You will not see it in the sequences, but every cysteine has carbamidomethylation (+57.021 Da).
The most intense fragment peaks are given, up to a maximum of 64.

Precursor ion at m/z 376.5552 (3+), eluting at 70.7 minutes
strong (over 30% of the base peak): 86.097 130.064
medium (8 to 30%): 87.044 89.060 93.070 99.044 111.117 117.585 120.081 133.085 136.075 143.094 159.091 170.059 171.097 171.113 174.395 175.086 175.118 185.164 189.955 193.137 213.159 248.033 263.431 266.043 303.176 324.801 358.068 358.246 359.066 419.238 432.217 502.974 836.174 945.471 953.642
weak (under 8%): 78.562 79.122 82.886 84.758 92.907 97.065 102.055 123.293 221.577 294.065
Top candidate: IVAWLLEQR (95%)
PTMs: none
Monoisotopic mass: 1126.6499 Da
Precursor mass error: -5.4 ppm
Bond coverage: 4 of 8
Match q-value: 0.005
Organism: Nitrospira moscoviensis
Assignments:
86.097 immonium L/I
185.164 a2
432.217 y3
175.118 y1
303.176 y2
159.091 immonium W
213.159 b2
102.055 immonium E

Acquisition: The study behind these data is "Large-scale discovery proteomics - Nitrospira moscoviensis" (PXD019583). The material is from Nitrospira moscoviensis. Conditions of this sample: run type: fraction series; strain: M-1; genome: NZ_CP011801.1; material: cells; medium: NOB mineral salts medium with nitrite; setting: membrane bioreactor, steady state; extract: soluble protein fraction, high pH reversed-phase fractionated; fraction: high pH fraction 8. Digestion protease: trypsin. Spectra from Q Exactive.